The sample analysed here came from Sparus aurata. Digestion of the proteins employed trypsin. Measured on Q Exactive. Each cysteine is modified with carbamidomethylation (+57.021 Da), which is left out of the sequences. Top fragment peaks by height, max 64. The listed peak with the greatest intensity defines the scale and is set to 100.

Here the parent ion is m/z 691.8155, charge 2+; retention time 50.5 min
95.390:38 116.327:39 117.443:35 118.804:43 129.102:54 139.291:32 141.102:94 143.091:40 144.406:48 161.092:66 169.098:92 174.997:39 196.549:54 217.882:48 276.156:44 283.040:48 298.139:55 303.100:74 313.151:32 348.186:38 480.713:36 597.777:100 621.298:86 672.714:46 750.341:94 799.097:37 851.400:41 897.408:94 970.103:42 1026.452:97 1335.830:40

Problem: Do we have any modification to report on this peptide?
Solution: Negative.

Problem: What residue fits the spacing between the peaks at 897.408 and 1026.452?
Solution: With a residue mass of 129.043, glutamate (E) matches the gap of 129.044.

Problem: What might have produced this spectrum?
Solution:
#1 TSPAEFECINSK, very high

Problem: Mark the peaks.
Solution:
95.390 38 ?
116.327 39 ?
117.443 35 ?
118.804 43 ?
129.102 54 y1-H2O
139.291 32 ?
141.102 94 ?
143.091 40 ?
144.406 48 ?
161.092 66 a2
169.098 92 ?
174.997 39 ?
196.549 54 ?
217.882 48 ?
276.156 44 ?
283.040 48 ?
298.139 55 internal PAE
303.100 74 ?
313.151 32 ?
348.186 38 y3
480.713 36 ?
597.777 100 y10++
621.298 86 y5
672.714 46 ?
750.341 94 y6
799.097 37 ?
851.400 41 ?
897.408 94 y7
970.103 42 ?
1026.452 97 y8
1335.830 40 ?

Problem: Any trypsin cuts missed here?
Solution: Count: 0.

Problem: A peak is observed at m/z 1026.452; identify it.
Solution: The peak at m/z 1026.452 is assigned to y8, which represents the last 8 residues (EFECINSK), charge 1+.